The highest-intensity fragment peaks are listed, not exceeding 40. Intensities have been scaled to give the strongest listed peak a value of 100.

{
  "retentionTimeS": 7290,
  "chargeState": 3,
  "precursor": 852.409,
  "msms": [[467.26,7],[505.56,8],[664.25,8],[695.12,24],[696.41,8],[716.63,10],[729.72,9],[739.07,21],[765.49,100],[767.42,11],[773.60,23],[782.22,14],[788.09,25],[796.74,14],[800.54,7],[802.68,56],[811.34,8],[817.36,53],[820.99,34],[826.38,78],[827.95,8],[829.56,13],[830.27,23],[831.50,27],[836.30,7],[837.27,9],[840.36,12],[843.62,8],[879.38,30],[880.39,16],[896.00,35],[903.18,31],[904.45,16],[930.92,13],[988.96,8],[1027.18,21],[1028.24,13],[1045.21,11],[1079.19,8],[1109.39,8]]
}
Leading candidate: (tmt)-NSNEQTPEEM(ox)ASLIADLEYR (90%)
Modified residues: a TMT 6/10/11-plex tag on the N-terminus and oxidation on M10
Chemical formula: C104[13C]4H172N27[15N]O41S
Calculated mass: 2554.2060 Da
Matched intensity: 22%
Backbone bonds with an ion: 7 of 19
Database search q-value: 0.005
Protein match: DNA ligase 4 (LIG4, P49917)
Precursor neutral mass: 2554.205 Da
Assigned peaks: 467.26 [y3] | 695.12 [y5] | 729.72 [b11-H2O++] | 739.07 [b11++] | 782.22 [b12++] | 879.38 [y7] | 880.39 [y7 isotope] | 903.18 [b6] | 930.92 [b15++] | 1045.21 [b17++] | 1109.39 [b18++]

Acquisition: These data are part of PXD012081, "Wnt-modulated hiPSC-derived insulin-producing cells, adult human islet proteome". This one is from Homo sapiens. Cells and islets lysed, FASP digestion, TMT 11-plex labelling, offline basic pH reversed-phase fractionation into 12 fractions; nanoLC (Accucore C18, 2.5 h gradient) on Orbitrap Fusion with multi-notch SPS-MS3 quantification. Protein cleavage by trypsin. Data were collected with CID fragmentation on Orbitrap Fusion. Fragment m/z values are accurate only to about 0.5.